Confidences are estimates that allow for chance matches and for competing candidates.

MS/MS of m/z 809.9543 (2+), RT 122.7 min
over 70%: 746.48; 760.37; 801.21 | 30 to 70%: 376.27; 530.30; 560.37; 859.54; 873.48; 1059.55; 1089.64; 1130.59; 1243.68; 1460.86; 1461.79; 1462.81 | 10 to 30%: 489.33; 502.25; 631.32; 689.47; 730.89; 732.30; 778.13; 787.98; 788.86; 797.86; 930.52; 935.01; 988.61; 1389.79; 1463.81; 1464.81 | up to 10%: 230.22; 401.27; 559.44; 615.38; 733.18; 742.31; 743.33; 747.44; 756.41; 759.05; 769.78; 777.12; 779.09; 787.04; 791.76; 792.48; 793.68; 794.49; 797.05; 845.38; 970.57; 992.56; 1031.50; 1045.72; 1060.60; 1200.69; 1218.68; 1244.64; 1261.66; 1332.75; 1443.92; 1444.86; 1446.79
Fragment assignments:
y1 376.27
b2 401.27
y2 489.33
a3 502.25
b3 530.30
y3 560.37
b4 631.32
y4 689.47
a5 732.30
b5-H2O 742.31
b5-NH3 743.33
y5 746.48
y5 iso1 747.44
b5 760.37
precursor-H2O^2 801.21
a6 845.38
y6 859.54
b6 873.48
b7 930.52
y7-H2O 970.57
y7 988.61
a8 1031.50
b8 1059.55
b8 iso1 1060.60
y8 1089.64
b9 1130.59
y9-H2O 1200.69
y9 1218.68
b10 1243.68
b10 iso1 1244.64
y10 1332.75
Likeliest peptide: [+229.1629]-GNETEIGEALK[+229.1629] [firm, 99%]
Molecular formula: C64[13C]8H121N15[15N]2O24
Precursor mass error: -2.4 ppm
Explained intensity: 67%
Cleavages seen: 10 of 10
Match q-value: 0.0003
Protein's organism: Rattus norvegicus
Termini: one end was not made by the enzyme

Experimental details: Taxonomy: Rattus norvegicus. The sample: strain: Han Wistar (RjHan:WI); time: 12 weeks on diet; diet: CDAA and CSAA animals mixed in one TMT plex. Proteolysis: trypsin. Fragment spectra were generated by CID and measured on Orbitrap Fusion Lumos. Fragment masses are of low resolution, good to about 0.5 m/z.